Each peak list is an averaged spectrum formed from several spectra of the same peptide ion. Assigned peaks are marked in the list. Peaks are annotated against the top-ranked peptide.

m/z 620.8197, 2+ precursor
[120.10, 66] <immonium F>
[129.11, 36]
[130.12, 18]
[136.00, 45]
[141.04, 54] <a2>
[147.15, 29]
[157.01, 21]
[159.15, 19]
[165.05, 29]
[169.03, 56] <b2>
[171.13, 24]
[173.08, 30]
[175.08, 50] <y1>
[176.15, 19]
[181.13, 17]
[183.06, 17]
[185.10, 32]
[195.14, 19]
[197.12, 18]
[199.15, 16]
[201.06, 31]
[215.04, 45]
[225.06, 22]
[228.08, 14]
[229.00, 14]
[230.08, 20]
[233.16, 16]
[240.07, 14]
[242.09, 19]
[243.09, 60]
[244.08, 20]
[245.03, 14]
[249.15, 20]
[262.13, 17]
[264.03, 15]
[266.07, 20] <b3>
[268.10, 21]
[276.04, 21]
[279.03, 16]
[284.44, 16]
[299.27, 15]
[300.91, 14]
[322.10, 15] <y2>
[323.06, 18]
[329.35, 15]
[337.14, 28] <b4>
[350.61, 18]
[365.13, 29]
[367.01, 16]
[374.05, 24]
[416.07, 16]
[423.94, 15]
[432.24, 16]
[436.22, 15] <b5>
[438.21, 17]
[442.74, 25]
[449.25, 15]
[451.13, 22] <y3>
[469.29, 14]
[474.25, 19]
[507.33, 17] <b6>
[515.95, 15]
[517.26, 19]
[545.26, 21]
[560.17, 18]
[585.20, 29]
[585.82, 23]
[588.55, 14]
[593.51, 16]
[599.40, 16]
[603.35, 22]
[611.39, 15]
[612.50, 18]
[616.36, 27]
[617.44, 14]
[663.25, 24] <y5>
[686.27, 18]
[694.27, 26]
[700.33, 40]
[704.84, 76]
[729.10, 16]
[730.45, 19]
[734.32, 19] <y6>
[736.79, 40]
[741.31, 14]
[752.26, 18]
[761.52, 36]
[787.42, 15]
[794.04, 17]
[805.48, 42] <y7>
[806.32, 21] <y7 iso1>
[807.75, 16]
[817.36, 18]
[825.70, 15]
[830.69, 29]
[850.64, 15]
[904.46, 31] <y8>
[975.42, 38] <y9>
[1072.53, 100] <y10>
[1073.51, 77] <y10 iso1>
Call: APPAVAAPDEFR
Assignment confidence: very strong
Modified residues: none | Chemical formula: C56H85N15O17 | Matched intensity: 28%

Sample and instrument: Organism: Zea mays. Frag. method: HCD. MS2 resolution: low (0.5 m/z tolerance).